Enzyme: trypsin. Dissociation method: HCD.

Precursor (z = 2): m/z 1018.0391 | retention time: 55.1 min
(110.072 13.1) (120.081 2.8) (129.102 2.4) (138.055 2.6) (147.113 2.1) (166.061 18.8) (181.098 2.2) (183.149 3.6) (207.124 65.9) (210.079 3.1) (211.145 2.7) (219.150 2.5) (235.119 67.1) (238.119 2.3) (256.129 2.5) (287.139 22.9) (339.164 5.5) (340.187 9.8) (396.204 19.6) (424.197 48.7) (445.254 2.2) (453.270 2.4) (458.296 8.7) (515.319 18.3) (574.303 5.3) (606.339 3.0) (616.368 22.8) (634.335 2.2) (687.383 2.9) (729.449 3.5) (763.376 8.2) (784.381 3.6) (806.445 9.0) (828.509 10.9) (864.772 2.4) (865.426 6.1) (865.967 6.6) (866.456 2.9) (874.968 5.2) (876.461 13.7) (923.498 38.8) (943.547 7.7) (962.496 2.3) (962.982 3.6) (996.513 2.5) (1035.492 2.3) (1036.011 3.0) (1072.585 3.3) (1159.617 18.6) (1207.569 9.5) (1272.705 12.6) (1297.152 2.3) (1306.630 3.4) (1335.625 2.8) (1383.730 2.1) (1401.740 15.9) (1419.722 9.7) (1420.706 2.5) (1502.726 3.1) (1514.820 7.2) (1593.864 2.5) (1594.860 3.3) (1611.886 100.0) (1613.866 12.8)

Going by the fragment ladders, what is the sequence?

Precursor (2+) at m/z 1018.0391: neutral mass 2034.064 Da.

From the C-terminus, the y series, with water plus one proton (19.018) as its origin:
y1 147.113: +128.095 = K
y? 458.296: +311.183 = a gap (residues unknown)
y? 515.319: +57.023 = G
y? 616.368: +101.049 = T
y? 729.449: +113.081 = L/I
y? 828.509: +99.060 = V
y? 943.547: +115.038 = D
y? 1072.585: +129.038 = E
y? 1159.617: +87.032 = S
y? 1272.705: +113.088 = L/I
y? 1401.740: +129.035 = E
y? 1514.820: +113.080 = L/I
y? 1611.886: +97.066 = P
Subtract the last y ion from the whole peptide (MH+): 423.18 = a gap (residues unknown)

From the N-terminus, the b series, with one proton (1.007) as its origin:
b? 287.139: +286.132 = a gap (residues unknown)
b? 424.197: +137.058 = H
b? 634.335: +210.138 = a gap that fits L/I + P (order open)
b? 763.376: +129.041 = E
b? 876.461: +113.085 = L/I
b? 1207.569: +331.108 = a gap (residues unknown)
b? 1306.630: +99.061 = V
b? 1419.722: +113.092 = L/I

The steps fix (286.132 Da)HPLELSEDVLTG(311.183 Da)K, where a mass stands for residues that they leave open. Mass does not tell L from I, so L stands for either.

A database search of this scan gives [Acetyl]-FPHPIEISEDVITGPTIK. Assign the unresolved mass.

286.132 Da is [Acetyl]-FP, whose residues add up to 286.132.
311.183 Da is PTI, whose residues add up to 311.185.
Total: 2034.067 Da calculated, 2034.064 Da from the precursor.

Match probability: 99%
Peak annotations: y15 1611.886; internal PH 235.119; internal PH-CO 207.124; b3 424.197; y17++ 923.498; b2 287.139; y6 616.368; a3 396.204; y11 1159.617; y5 515.319; y13 1401.740; b7 876.461; imm H 110.072; y12 1272.705; y8 828.509; internal PIE 340.187; b12 1419.722; b10 1207.569; y15++ 806.445; y4 458.296; b6 763.376; y9 943.547; y14 1514.820; y16-H2O++ 865.967; y16++ 874.968; internal PI-CO 183.149; y7 729.449; b11 1306.630; y15-NH3 1594.860; y10 1072.585; a5 606.339; internal PHPIEI 687.383; y16-NH3++ 866.456; imm F 120.081; internal PI 211.145; internal TGP 256.129; y15-H2O 1593.864; internal PIEI 453.270; y1-H2O 129.102; internal TGP-H2O 238.119; b5 634.335; internal PHPI 445.254; y1 147.113; y13-H2O 1383.730